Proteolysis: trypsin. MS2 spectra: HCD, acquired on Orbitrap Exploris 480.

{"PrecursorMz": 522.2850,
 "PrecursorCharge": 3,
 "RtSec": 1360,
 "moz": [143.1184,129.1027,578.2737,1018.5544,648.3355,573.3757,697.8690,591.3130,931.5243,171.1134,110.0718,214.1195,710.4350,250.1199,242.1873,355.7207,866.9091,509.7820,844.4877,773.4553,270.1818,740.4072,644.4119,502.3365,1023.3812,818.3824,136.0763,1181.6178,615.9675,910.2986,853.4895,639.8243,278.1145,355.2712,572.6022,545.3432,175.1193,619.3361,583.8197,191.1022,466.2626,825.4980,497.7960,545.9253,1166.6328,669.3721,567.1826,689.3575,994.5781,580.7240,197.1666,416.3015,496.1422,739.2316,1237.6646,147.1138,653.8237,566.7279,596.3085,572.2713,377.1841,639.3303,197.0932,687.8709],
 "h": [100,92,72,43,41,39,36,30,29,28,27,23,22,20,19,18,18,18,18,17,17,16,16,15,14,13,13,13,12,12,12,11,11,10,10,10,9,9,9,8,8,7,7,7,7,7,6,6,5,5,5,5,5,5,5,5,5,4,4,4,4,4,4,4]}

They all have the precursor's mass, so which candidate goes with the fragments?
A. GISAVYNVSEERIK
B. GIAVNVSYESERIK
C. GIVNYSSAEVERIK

C.

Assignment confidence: confident
Interpreted peaks: y1-H2O 129.1027, imm(Y) 136.0763, a2 143.1184, y1 147.1138, b2 171.1134, internal VN 214.1195, a3 242.1873, internal NY-CO 250.1199, b3 270.1818, internal NY 278.1145, internal VNY 377.1841, y3 416.3015, y8++ 466.2626, y9++ 509.7820, y4 545.3432, y10++ 591.3130, y11-H2O++ 639.3303, y11-NH3++ 639.8243, y5 644.4119, y11++ 648.3355, y12-NH3++ 689.3575, y12++ 697.8690, y6 773.4553, y7 844.4877, y8 931.5243, y9 1018.5544, y10 1181.6178